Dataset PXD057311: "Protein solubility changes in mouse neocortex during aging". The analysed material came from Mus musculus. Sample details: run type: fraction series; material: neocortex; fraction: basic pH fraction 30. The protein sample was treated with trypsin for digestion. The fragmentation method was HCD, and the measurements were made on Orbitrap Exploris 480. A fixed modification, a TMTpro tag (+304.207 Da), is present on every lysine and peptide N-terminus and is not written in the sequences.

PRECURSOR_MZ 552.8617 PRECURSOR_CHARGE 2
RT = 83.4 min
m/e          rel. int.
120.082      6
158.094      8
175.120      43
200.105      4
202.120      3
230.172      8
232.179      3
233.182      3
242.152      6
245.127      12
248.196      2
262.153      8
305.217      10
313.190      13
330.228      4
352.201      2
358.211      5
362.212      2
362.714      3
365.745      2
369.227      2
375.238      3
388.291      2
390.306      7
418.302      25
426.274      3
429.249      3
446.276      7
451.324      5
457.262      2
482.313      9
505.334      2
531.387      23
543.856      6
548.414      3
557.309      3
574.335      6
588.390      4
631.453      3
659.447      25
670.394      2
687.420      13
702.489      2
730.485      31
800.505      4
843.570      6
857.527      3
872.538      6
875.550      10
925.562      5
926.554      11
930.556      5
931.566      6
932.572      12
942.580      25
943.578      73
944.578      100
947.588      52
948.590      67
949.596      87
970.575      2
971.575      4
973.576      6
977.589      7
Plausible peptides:
1. LLQAISR (0.85)
2. LLQALSR (0.15)
Mass alone cannot separate the I and L versions.
Chemical formula: C43[13C]7H90N12[15N]2O13; Precursor mass error: +9.1 ppm; Intensity explained: 32%; Measured neutral mass: 1103.709 Da
Peak labels for the leading candidate: 158.094 (y1-NH3) | 175.120 (y1) | 245.127 (y2-NH3) | 262.153 (y2) | 305.217 (intact tag) | 313.190 (internal LQA) | 358.211 (y3-NH3) | 375.238 (y3) | 390.306 (a1) | 418.302 (b1) | 426.274 (internal LQAI) | 429.249 (y4-NH3) | 446.276 (y4) | 531.387 (b2) | 543.856 (precursor-H2O²⁺) | 557.309 (y5-NH3) | 574.335 (y5) | 631.453 (a3) | 659.447 (b3) | 670.394 (y6-NH3) | 687.420 (y6) | 702.489 (a4) | 730.485 (b4) | 843.570 (b5)